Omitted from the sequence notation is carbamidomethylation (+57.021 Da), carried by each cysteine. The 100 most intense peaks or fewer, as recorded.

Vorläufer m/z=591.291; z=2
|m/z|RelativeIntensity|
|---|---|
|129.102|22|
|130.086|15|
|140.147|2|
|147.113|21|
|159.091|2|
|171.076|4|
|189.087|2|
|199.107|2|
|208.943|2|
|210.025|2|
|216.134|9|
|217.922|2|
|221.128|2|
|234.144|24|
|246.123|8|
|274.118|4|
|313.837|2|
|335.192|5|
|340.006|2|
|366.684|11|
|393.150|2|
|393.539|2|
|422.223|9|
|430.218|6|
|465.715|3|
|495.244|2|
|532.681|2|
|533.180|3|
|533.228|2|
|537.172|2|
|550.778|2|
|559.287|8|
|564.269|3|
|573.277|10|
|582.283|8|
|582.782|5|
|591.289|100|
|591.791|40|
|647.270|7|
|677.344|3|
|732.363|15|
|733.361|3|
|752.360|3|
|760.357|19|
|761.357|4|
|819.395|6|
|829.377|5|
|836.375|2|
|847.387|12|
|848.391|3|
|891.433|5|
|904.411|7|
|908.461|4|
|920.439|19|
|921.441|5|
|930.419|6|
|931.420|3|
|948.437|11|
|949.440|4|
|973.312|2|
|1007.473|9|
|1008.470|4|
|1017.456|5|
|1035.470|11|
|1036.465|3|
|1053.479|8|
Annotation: 129.102 is y1-H2O, 130.086 is y1-NH3, 147.113 is y1, 159.091 is imm. W, 171.076 is internal ST-H2O, 189.087 is internal ST, 216.134 is y2-H2O, 234.144 is y2, 246.123 is a2, 274.118 is b2, 335.192 is y3, 422.223 is y4, 430.218 is b3, 465.715 is b8-H2O 2+, 582.283 is p-H2O 2+, 582.782 is p-H2O 2+ isotope, 591.289 is p 2+, 591.791 is p 2+ isotope, 647.270 is b5, 732.363 is a6, 733.361 is a6 isotope, 752.360 is y7, 760.357 is b6, 761.357 is b6 isotope, 819.395 is a7, 829.377 is b7-H2O, 847.387 is b7, 848.391 is b7 isotope, 891.433 is y8-NH3, 908.461 is y8, 920.439 is a8, 921.441 is a8 isotope, 930.419 is b8-H2O, 931.420 is b8-H2O isotope, 948.437 is b8, 949.440 is b8 isotope, 1007.473 is a9, 1008.470 is a9 isotope, 1017.456 is b9-H2O, 1035.470 is b9, 1036.465 is b9 isotope
Candidates, best first:
  SWRCGISTSK (confidence 99%)
Modifications: only the fixed ones
Formula: C49H80N16O16S
Intensity explained: 84%
Observed mass: 1180.567 Da
Stretches of unproven order: S1-W2, C4-G5

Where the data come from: The peptides come from proteins digested with trypsin. Spectra were recorded on Orbitrap Exploris 480 using HCD fragmentation.